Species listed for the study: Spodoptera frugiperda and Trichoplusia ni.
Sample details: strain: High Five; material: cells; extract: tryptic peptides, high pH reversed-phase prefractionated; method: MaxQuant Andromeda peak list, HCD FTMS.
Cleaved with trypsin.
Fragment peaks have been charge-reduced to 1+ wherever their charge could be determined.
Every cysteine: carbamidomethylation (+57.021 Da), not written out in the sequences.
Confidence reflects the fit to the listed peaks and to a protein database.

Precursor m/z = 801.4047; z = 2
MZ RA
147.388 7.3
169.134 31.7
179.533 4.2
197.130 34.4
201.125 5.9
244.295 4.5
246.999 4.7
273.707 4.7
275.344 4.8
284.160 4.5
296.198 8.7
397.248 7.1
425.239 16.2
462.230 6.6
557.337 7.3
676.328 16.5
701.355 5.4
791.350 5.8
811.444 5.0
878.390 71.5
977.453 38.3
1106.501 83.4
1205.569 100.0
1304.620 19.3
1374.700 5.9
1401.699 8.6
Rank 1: LSPVVEVSDVDEASR
Est. probability: 0.99
Next best: none in contention
Modifications: none
Calculated mass: 1600.7944 Da
Error: +0.3 ppm
Matched intensity: 92%
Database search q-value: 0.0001
From protein: DNA replication licensing factor MCM4 (LOC113503128, A0A7E5WIZ7)
Position in protein: 746-760
Measured neutral mass: 1600.795 Da
Order not shown by the fragments: L1-S2, V10-D11, E12-R15
Fragment annotation: [(169.134, "int(PV-CO)"), (197.130, "int(PV)"), (201.125, "b2"), (284.160, "int(SPV)"), (296.198, "int(PVV)"), (397.248, "b4"), (425.239, "int(PVVE)"), (462.230, "y4"), (676.328, "y6"), (701.355, "y13(2+)"), (791.350, "y7"), (811.444, "b8"), (878.390, "y8"), (977.453, "y9"), (1106.501, "y10"), (1205.569, "y11"), (1304.620, "y12"), (1401.699, "y13")]